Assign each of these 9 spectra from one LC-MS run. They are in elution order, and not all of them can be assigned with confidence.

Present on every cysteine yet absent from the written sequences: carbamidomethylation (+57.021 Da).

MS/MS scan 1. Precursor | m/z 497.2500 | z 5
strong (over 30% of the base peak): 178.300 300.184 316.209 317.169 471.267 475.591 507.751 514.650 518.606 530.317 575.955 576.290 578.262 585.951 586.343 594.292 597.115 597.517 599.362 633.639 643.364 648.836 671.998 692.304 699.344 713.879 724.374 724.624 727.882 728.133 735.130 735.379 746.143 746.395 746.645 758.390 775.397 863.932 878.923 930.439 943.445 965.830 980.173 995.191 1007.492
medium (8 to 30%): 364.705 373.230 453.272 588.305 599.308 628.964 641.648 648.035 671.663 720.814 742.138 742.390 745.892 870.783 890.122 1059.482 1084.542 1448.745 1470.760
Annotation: none made
Candidates: no peptide assigned

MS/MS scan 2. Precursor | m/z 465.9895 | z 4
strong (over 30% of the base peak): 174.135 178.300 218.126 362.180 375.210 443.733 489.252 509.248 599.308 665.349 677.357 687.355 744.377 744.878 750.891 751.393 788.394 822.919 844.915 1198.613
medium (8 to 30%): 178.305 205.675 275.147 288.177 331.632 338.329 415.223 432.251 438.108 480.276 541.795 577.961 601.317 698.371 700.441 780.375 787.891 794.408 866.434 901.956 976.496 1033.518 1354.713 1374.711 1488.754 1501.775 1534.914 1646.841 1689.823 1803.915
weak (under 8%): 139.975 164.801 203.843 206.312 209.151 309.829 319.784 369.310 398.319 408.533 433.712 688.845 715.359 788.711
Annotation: none made
Candidates: unidentified

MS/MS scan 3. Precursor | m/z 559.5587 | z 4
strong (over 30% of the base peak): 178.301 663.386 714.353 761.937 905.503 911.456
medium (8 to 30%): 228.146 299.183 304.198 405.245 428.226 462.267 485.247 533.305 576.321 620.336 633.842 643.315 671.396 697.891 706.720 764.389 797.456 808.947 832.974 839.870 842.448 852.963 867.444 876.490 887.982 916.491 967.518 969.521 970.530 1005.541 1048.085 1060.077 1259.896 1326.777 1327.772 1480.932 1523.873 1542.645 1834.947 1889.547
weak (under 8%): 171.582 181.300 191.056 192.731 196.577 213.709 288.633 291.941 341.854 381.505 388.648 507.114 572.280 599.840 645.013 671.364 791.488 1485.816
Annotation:
797.456: z16 2+
697.891: c13 2+
761.937: c14 2+ +K
1523.873: z15+H
Candidates: {"VHNFQAKPAVPTSKLGQAEGR": "30%"}

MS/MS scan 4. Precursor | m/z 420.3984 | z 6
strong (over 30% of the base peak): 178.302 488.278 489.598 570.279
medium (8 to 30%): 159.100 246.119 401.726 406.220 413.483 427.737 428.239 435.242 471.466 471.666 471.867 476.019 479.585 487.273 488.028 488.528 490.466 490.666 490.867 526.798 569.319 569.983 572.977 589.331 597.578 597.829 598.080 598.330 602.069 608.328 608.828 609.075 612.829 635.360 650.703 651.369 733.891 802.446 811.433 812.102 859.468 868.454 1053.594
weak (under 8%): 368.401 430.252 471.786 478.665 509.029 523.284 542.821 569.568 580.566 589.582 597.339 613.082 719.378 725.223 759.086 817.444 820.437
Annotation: none made
Candidates: no confident match

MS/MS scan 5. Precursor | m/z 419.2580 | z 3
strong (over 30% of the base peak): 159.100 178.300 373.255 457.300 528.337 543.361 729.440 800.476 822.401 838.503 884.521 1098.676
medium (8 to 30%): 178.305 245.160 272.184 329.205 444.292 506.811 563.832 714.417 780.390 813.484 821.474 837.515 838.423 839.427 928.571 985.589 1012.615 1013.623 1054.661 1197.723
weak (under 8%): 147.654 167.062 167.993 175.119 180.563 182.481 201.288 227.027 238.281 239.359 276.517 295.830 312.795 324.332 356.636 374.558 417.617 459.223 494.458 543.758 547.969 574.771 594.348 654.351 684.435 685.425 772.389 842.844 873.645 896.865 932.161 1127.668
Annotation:
175.119: y1 +R
159.100: z1 +R
272.184: z2 +I
329.205: z3 +G
457.300: z4 +K
528.337: z5 +A
714.417: z6 +W
813.484: z7 +V
884.521: z8 +A
1012.615: z9 +K
506.811: z9 2+
563.832: z10 2+ +N
245.160: c2 +LN
373.255: c3 +K
444.292: c4 +A
543.361: c5 +V
729.440: c6 +W
800.476: c7 +A
928.571: c8 +K
985.589: c9 +G
1098.676: c10 +I
1013.623: z9+H
1127.668: z10+H
Candidates: {"LNKAVWAKGIR": "99%"}
Molecular formula: C58H98N18O13 | Order not fixed by the main ion series: none

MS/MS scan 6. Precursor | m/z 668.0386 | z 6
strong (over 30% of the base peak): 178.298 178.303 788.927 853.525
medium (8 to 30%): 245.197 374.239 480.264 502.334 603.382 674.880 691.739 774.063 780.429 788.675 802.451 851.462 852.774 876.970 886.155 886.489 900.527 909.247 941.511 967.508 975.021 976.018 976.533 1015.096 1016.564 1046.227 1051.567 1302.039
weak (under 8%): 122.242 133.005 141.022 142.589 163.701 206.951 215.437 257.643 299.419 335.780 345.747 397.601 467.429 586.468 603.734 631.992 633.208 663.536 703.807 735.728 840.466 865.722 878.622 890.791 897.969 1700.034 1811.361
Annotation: none made
Candidates: no reliable match

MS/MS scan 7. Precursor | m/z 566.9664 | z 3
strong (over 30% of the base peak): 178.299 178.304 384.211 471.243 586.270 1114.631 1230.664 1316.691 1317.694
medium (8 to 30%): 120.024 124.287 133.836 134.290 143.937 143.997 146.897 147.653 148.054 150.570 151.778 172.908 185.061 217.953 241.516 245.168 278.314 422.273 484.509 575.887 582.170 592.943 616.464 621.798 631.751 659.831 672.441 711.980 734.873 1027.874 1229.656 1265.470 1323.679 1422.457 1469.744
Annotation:
384.211: z3 +QPR
471.243: z4 +S
586.270: z5 +D
734.873: z12 2+
1114.631: c9
1229.656: c10 +D
1316.691: c11 +S
1469.744: z12+H
1317.694: c11 iso1
Candidates: {"TIFIISMYKDSQPR": "90%"}
Molecular formula: C77H123N19O22S | Order not fixed by the main ion series: T1-I2, F3-K9, Q12-R14

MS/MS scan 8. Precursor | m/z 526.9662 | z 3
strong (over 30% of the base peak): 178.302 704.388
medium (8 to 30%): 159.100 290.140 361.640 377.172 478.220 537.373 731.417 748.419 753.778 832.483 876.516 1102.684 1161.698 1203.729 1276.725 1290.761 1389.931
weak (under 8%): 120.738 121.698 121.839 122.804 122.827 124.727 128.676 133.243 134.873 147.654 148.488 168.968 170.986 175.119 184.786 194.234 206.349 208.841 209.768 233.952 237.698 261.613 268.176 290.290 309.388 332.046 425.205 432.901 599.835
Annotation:
175.119: y1 +R
159.100: z1 +R
290.140: z2 +M
377.172: z3 +S
478.220: z4 +T
704.388: z6 +LI
832.483: z7 +K
731.417: z13 2+
748.419: c7
876.516: c8 +K
1102.684: c10 +LI
1203.729: c11 +T
1290.761: c12 +S
1161.698: z10+H
1276.725: z11+H
Candidates: {"TVSDSIKKLITSMR": "99%"}
Molecular formula: C67H123N19O22S | Order not fixed by the main ion series: V2-K7

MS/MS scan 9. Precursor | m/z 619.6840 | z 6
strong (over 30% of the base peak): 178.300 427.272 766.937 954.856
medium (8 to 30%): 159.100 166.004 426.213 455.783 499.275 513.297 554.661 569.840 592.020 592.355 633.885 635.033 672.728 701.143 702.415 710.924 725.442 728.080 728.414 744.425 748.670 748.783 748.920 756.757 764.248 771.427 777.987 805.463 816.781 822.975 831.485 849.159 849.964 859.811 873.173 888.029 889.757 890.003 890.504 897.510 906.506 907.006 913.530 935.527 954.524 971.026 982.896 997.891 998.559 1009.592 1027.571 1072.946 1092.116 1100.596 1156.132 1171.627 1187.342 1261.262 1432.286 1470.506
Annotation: none made
Candidates: no peptide assigned

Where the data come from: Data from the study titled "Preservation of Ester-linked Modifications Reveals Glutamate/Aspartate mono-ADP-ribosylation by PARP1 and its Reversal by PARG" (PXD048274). The specimen is from Homo sapiens. The study develops sample preparation that preserves labile ester-linked modifications to detect aspartate/glutamate mono-ADP-ribosylation by PARP1 and its removal by PARG. These runs are mono-ADP-ribose peptide enrichments (AbD43647 antibody) from H2O2-treated HPF1 knockout U2OS cells, prepared as whole cell lysate or nuclear soluble fraction and acquired with HCD- or ETD-based methods. Experimental condition: strain: U2OS; material: cells; genotype: HPF1 knockout; treatment: hydrogen peroxide; dose: 2 mM; time: 10 min; extract: whole cell lysate, mono-ADP-ribose peptide enrichment. Protease for the digest: trypsin. Fragmentation was carried out by ETD, with Orbitrap Fusion Lumos as the instrument.